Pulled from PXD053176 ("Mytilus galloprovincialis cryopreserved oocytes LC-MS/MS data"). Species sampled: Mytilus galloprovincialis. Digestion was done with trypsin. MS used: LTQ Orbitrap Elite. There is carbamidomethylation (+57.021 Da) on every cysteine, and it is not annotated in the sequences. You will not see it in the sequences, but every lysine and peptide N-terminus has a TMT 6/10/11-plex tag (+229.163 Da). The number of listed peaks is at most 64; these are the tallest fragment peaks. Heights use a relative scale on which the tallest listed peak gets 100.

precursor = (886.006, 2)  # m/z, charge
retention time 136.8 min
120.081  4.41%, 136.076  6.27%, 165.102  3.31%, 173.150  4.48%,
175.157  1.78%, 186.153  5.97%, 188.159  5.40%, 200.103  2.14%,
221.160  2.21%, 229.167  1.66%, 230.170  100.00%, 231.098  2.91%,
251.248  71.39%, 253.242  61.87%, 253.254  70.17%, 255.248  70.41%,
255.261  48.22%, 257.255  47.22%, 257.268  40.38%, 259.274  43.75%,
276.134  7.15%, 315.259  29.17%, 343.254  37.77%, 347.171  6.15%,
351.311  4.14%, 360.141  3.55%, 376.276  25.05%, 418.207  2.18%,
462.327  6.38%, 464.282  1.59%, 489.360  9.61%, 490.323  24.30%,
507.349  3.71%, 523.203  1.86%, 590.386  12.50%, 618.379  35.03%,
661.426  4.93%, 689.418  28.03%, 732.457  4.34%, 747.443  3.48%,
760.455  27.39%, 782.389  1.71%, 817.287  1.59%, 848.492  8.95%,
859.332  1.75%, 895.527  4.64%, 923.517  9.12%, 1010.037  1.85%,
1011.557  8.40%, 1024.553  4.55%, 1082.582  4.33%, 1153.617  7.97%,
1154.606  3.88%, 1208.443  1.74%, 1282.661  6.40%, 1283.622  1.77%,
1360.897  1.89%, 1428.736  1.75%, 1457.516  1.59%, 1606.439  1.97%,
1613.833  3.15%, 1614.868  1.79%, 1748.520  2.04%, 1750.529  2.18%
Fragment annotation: intact tag (230.17); b1 (343.25); b3 (618.38); a1 (315.26); b4 (689.42); b5 (760.46); y1 (376.28); b2 (490.32); a3 (590.39); y2 (489.36); b6 (923.52); y5 (848.49); y6 (1011.56); b8 (1153.62); b9 (1282.66); a2 (462.33); immonium Y (136.08); int FQA (347.17); a4 (661.43); a6 (895.53); immonium F (120.08); a5 (732.46); y7 (1082.58); int TEE (360.14); y4 (747.44); int FQAA (418.21); int YTEE (523.20)
Putative IDs:
- LFQAAYTEEIK (0.99)
Molecular formula: C77[13C]8H133N15[15N]2O23
Calculated mass: 1769.9969 Da
Bonds covered: 10 of 10
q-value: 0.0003
Order not shown by the fragments: none